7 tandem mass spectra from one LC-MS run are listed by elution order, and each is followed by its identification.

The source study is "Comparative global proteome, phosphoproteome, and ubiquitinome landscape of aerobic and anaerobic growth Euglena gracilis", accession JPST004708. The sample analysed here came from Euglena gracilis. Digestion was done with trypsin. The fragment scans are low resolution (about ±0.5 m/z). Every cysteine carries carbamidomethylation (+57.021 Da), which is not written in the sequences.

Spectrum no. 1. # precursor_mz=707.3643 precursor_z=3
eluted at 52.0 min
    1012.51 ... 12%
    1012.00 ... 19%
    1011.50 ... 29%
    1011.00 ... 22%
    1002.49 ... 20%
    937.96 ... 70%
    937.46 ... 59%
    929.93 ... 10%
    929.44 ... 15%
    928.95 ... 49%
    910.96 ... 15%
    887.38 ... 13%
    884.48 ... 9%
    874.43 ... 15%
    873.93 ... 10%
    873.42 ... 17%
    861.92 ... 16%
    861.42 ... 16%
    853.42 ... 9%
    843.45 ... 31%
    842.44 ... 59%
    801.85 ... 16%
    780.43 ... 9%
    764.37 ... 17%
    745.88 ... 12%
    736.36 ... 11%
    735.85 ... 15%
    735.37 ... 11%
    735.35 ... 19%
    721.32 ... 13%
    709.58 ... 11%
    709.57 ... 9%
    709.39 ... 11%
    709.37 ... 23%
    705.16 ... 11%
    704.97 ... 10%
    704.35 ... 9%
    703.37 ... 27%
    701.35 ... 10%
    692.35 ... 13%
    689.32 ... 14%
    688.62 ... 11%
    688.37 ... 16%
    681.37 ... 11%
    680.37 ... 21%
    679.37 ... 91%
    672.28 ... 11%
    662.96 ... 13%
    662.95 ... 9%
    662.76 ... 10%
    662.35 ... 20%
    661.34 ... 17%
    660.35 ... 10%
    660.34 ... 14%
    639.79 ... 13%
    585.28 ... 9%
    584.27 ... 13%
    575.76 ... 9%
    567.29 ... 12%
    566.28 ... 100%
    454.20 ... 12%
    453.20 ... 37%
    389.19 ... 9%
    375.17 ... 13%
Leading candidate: VFQIYHFTNQYLLFMR [0.99]
Modifications: none
Marked peaks: 453.20 -> y3; 566.28 -> y4; 679.37 -> y5; 842.44 -> y6; 735.35 -> y11²⁺; 873.42 -> y13²⁺; 937.96 -> y14²⁺; 1011.00 -> y15²⁺; 375.17 -> b3; 575.76 -> b9²⁺; 639.79 -> b10²⁺; 721.32 -> b11²⁺; 454.20 -> y3+i; 567.29 -> y4+i; 680.37 -> y5+i; 843.45 -> y6+i

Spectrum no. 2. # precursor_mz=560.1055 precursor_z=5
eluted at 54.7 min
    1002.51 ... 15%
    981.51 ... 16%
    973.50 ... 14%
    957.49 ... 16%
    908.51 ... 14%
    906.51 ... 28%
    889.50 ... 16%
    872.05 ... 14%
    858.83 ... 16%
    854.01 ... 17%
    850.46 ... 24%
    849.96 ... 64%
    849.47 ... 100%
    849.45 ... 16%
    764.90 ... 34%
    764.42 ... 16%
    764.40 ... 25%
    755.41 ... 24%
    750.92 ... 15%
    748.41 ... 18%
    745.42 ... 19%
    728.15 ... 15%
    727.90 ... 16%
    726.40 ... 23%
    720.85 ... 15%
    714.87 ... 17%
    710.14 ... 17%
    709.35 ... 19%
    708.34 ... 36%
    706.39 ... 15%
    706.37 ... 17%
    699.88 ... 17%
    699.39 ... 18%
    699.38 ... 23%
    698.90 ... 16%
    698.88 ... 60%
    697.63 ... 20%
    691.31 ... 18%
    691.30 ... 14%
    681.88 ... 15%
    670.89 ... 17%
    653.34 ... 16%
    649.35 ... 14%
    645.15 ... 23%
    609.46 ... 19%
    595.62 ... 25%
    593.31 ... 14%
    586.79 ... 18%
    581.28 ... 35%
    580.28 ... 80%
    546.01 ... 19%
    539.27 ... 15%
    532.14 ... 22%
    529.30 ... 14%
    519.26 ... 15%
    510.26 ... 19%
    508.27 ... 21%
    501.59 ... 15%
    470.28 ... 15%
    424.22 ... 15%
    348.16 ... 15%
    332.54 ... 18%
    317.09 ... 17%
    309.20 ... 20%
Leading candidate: VKEVKNGRLAMLGMLGLFMQGFATGK [0.90]
Modifications: none
Marked peaks: 580.28 -> y6; 708.34 -> y7; 755.41 -> b7; 698.88 -> b13²⁺; 764.90 -> b14²⁺; 849.47 -> b16²⁺; 581.28 -> y6+i; 709.35 -> y7+i

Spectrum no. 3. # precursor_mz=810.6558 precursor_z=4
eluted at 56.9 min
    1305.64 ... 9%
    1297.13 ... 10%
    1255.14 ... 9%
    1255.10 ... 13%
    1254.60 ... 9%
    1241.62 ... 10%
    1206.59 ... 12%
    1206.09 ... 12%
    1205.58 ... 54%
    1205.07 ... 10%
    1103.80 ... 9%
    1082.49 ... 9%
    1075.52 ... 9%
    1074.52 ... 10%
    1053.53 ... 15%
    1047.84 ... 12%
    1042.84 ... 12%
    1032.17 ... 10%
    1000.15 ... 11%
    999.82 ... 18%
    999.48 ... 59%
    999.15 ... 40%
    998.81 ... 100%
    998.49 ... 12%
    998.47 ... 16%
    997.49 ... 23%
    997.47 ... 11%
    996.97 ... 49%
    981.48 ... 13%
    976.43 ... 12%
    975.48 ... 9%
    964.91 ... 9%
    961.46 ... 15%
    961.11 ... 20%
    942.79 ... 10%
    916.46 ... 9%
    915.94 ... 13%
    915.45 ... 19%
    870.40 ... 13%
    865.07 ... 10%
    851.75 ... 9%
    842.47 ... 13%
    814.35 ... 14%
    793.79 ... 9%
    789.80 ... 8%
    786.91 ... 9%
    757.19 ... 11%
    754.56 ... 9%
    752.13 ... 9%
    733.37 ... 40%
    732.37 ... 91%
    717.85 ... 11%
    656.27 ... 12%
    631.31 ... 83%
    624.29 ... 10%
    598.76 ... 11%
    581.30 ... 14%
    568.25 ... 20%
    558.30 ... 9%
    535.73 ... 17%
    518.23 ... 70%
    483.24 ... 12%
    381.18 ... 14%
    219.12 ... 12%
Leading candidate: FVLSAGHGSMFLYGWLHVSGFDVTIDDIR [0.90]
Modifications: none
Marked peaks: 631.31 -> y5; 732.37 -> y6; 793.79 -> y14²⁺; 915.45 -> y16²⁺; 996.97 -> y17²⁺; 1053.53 -> y18²⁺; 961.11 -> y26³⁺; 998.81 -> y27³⁺; 624.29 -> b12²⁺; 1074.52 -> b20²⁺; 1205.58 -> b22²⁺; 1254.60 -> b23²⁺; 814.35 -> y7-NH3; 219.12 -> a2; 518.23 -> y4 or b5; 733.37 -> y6+i

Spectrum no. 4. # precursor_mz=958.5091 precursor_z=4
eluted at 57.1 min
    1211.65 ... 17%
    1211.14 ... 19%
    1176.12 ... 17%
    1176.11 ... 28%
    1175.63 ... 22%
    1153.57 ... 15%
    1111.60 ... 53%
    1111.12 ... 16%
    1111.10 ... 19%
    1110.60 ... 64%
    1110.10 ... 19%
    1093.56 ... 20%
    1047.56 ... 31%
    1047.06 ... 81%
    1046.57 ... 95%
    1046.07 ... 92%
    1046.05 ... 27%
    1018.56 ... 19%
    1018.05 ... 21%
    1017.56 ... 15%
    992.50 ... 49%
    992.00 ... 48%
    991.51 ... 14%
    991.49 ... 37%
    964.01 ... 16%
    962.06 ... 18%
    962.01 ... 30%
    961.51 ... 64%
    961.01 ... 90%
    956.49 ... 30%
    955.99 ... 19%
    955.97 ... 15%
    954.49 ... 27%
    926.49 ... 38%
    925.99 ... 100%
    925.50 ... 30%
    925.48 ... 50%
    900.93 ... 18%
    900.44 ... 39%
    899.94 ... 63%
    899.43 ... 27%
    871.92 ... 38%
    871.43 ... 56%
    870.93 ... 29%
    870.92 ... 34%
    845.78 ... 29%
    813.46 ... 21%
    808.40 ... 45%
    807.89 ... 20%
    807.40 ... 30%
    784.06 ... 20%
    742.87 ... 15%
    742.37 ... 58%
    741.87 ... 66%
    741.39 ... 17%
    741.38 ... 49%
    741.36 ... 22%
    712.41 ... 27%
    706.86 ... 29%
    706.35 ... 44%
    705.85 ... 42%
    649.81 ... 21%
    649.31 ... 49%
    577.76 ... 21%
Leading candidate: AALEHPDFVIGFIAMQGLAPAHPNLMYITPGVQLAK [0.90]
Modifications: none
Marked peaks: 712.41 -> y7; 813.46 -> y8; 961.01 -> y18²⁺; 1018.05 -> y19²⁺; 1046.57 -> y20²⁺; 1110.60 -> y21²⁺; 1176.11 -> y22²⁺; 1211.14 -> y23²⁺; 845.78 -> y24³⁺; 1093.56 -> b10; 649.31 -> b12²⁺; 705.85 -> b13²⁺; 741.38 -> b14²⁺; 870.92 -> b16²⁺; 899.43 -> b17²⁺; 956.49 -> b18²⁺; 992.00 -> b19²⁺

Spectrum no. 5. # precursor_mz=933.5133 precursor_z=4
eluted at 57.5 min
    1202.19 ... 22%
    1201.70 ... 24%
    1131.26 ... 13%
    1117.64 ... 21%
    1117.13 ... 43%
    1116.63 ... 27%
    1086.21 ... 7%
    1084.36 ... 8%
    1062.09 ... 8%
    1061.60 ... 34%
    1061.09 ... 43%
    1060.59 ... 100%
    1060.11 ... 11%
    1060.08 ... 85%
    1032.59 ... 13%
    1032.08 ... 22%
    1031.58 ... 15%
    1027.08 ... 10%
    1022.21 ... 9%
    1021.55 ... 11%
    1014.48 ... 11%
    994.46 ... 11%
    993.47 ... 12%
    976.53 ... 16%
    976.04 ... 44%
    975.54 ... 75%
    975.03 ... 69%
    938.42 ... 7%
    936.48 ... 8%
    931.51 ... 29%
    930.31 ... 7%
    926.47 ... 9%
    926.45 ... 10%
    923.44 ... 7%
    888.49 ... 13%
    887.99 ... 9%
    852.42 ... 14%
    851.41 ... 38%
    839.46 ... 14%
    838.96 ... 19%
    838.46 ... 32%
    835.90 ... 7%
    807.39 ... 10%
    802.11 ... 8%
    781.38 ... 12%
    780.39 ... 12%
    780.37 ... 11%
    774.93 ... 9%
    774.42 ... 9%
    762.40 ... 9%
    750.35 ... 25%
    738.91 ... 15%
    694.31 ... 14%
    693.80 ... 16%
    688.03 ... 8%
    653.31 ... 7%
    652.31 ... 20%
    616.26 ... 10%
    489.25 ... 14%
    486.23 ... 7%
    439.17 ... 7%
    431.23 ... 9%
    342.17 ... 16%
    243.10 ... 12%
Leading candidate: LEVFYQAYDTVGLIGLSSVQASNAQLKAFKAALSK [0.99]
Modifications: none
Marked peaks: 774.42 -> y15²⁺; 838.46 -> y16²⁺; 888.49 -> y17²⁺; 931.51 -> y18²⁺; 975.54 -> y19²⁺; 1032.08 -> y20²⁺; 1060.59 -> y21²⁺; 1117.13 -> y22²⁺; 1201.70 -> y24²⁺; 243.10 -> b2; 342.17 -> b3; 652.31 -> b5; 780.39 -> b6; 851.41 -> b7; 1014.48 -> b8; 762.40 -> b6-H2O; 926.45 -> b17-H2O²⁺; 489.25 -> y5 or b4; 738.91 -> y14²⁺ or y22-H2O³⁺; 653.31 -> b5+i; 852.42 -> b7+i

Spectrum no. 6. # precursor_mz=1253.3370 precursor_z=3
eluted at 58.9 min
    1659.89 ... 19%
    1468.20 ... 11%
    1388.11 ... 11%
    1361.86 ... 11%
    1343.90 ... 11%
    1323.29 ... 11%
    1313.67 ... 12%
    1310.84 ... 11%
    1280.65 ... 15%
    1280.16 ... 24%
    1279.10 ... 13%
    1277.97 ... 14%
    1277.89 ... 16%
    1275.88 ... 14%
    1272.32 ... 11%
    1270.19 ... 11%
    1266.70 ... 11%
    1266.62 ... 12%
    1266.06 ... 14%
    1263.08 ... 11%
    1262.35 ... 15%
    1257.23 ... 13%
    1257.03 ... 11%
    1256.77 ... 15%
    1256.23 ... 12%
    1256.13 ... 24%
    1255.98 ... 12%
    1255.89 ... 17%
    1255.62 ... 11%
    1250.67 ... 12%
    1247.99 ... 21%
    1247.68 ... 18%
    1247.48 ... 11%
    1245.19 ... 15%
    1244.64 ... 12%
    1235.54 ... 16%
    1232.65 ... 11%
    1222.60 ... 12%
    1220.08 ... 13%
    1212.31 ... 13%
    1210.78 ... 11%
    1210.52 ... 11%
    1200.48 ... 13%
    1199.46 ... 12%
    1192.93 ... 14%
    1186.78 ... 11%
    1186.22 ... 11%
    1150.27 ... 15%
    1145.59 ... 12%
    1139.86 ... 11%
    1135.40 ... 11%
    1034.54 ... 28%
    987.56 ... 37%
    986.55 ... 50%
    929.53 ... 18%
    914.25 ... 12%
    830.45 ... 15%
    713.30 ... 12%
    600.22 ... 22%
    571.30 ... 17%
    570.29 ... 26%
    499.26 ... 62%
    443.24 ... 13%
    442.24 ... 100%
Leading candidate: VLVIGCSTGYGLSTRITAAFGYQAATLGVFLAGPPTK [0.90]
Modifications: only the fixed ones
Marked peaks: 442.24 -> y4; 499.26 -> y5; 570.29 -> y6; 929.53 -> y9; 986.55 -> y10; 1270.19 -> y25²⁺; 1034.54 -> b20²⁺; 1244.64 -> b24²⁺; 1659.89 -> b16-H2O; 830.45 -> y8 or b8; 1247.48 -> parent-H2O³⁺; 443.24 -> y4+i; 987.56 -> y10+i

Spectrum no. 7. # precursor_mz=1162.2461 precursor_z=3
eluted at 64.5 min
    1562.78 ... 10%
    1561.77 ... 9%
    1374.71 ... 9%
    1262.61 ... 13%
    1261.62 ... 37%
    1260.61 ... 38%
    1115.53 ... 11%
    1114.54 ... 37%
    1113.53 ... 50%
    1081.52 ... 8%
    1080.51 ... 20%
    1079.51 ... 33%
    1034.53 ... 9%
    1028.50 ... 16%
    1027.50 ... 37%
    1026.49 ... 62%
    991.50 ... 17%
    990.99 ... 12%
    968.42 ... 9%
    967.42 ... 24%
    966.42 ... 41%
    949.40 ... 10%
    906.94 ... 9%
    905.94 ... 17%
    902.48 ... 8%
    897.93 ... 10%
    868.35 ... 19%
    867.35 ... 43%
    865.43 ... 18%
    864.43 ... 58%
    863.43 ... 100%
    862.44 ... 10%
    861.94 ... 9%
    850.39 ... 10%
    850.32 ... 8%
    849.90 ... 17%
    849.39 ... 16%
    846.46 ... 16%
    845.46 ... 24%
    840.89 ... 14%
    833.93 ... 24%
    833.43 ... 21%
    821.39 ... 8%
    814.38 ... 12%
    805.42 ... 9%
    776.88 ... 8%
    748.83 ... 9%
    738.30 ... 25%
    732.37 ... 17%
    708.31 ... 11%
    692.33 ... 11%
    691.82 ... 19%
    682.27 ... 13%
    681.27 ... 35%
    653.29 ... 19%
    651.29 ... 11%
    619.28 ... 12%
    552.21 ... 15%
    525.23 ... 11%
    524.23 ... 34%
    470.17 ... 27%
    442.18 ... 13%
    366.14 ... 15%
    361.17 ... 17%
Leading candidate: (-17.03)-QFGPGPNGEVIGFTELALIGMLFSYPLEYWR [0.90]
Modifications: cyclisation to pyroglutamate on the N-terminus
Marked peaks: 361.17 -> y2; 524.23 -> y3; 653.29 -> y4; 863.43 -> y6; 1026.49 -> y7; 1113.53 -> y8; 1260.61 -> y9; 1561.77 -> y12; 1374.71 -> y23²⁺; 470.17 -> b5; 681.27 -> b7; 738.30 -> b8; 867.35 -> b9; 966.42 -> b10; 1079.51 -> b11; 814.38 -> b16²⁺; 849.90 -> b17²⁺; 905.94 -> b18²⁺; 991.50 -> b20²⁺; 1562.78 -> b29²⁺; 845.46 -> y6-H2O; 949.40 -> b10-NH3; 442.18 -> a5; 525.23 -> y3+i; 682.27 -> b7+i; 846.46 -> y6-H2O+i; 864.43 -> y6+i; 868.35 -> b9+i; 967.42 -> b10+i; 1027.50 -> y7+i; 1080.51 -> b11+i; 1114.54 -> y8+i; 1261.62 -> y9+i